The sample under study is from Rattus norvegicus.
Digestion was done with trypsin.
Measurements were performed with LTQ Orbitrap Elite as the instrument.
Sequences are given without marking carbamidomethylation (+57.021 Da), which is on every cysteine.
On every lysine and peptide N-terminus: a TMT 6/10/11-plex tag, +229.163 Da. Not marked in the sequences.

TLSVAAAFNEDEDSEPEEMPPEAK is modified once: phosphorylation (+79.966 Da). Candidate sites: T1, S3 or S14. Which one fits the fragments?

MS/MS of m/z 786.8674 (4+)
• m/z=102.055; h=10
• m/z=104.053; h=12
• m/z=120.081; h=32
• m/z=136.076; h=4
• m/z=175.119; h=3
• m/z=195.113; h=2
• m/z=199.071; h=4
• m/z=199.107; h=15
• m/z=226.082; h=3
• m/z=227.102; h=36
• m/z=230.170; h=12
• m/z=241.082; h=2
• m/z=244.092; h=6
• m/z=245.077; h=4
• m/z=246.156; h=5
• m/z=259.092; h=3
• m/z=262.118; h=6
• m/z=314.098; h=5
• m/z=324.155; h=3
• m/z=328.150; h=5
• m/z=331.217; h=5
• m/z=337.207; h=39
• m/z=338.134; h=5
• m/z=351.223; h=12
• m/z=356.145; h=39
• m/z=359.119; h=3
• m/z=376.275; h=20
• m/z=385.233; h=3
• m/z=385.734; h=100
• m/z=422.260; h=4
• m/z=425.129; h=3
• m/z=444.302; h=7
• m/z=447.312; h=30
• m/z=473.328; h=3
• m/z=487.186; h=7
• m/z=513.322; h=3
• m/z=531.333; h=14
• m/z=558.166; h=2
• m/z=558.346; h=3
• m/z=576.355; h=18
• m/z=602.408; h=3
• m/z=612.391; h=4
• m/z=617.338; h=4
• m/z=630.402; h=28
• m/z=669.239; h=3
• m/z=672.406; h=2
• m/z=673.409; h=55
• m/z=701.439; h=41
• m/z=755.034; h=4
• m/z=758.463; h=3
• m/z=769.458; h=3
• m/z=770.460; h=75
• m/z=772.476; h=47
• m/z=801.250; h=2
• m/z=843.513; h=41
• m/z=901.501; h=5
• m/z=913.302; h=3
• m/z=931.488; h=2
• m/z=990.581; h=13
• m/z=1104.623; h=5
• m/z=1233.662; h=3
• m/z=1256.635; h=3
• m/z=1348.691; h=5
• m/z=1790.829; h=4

The location is S14: TLSVAAAFNEDEDS(ph)EPEEMPPEAK. The site that agrees with b5 at 701.439, b6 at 772.476 and b7 at 843.513 is S14 and not S3. Checked against b5 at 701.439, b6 at 772.476 and b7 at 843.513: S14 fits, no fit for T1.

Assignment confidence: 99%
Matched peaks: 376.275 is y1, 447.312 is y2, 576.355 is y3, 673.409 is y4, 337.207 is y4++, 770.460 is y5, 385.734 is y5++, 901.501 is y6, 1256.635 is y9, 331.217 is b1, 444.302 is b2, 531.333 is b3, 630.402 is b4, 701.439 is b5, 772.476 is b6, 843.513 is b7, 990.581 is b8, 1104.623 is b9, 1233.662 is b10, 1348.691 is b11, 558.346 is y3-H2O, 513.322 is b3-H2O, 612.391 is b4-H2O, 1790.829 is b15-H3PO4, 602.408 is a4, 195.113 is int. PP, 199.107 is int. EP-CO, 226.082 is int. NE-H2O, 227.102 is int. EP, 241.082 is int. EE-H2O, 244.092 is int. NE, 245.077 is int. ED, 259.092 is int. EE, 262.118 is int. FN, 324.155 is int. PPE, 338.134 is int. EPE-H2O, 356.145 is int. EPE, 359.119 is int. NED, 487.186 is int. PEEM, 102.055 is Imm-E, 104.053 is Imm-M, 120.081 is Imm-F, 230.170 is cleaved tag